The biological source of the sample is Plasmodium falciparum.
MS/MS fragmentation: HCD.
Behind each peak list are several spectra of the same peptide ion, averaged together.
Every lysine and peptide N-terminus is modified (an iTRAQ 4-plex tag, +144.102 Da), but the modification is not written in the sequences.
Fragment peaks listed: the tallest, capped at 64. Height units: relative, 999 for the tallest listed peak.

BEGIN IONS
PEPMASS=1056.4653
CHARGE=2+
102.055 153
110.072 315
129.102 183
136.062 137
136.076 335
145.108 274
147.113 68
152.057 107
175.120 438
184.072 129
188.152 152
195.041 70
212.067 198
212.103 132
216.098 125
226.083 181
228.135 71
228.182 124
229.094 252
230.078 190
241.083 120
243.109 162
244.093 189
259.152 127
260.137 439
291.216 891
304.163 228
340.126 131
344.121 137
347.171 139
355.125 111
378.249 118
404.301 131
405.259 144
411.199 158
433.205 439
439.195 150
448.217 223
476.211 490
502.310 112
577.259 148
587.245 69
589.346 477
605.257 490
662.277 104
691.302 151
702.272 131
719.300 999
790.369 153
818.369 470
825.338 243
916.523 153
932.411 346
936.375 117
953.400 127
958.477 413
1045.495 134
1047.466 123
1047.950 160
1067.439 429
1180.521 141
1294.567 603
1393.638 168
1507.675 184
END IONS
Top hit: DSEENVNLNQYNDEER
Confidence in the match: 99%
PTMs: only the fixed ones
Theoretical neutral mass: 2110.9161 Da
Intensity explained: 65%
Bond coverage: 14 of 15
Residues whose order the peaks leave open: N12-D13
Assigned peaks: {"102.055": "imm(E)", "136.076": "imm(Y)", "145.108": "cleaved tag", "175.120": "y1", "216.098": "EN-CO internal", "226.083": "EN-H2O internal", "228.135": "NL internal", "230.078": "ND internal", "243.109": "NQ internal", "244.093": "EN internal", "260.137": "b1", "304.163": "y2", "347.171": "b2", "433.205": "y3", "448.217": "a3", "476.211": "b3", "577.259": "a4", "587.245": "b4-H2O", "605.257": "b4", "662.277": "y5", "691.302": "a5", "702.272": "b5-NH3", "719.300": "b5", "790.369": "a6", "818.369": "b6", "825.338": "y6", "932.411": "b7", "936.375": "y7-NH3", "953.400": "y7", "1045.495": "b8", "1047.466": "precursor-H2O^2+", "1047.950": "precursor-NH3^2+", "1067.439": "y8", "1180.521": "y9", "1294.567": "y10", "1393.638": "y11", "1507.675": "y12"}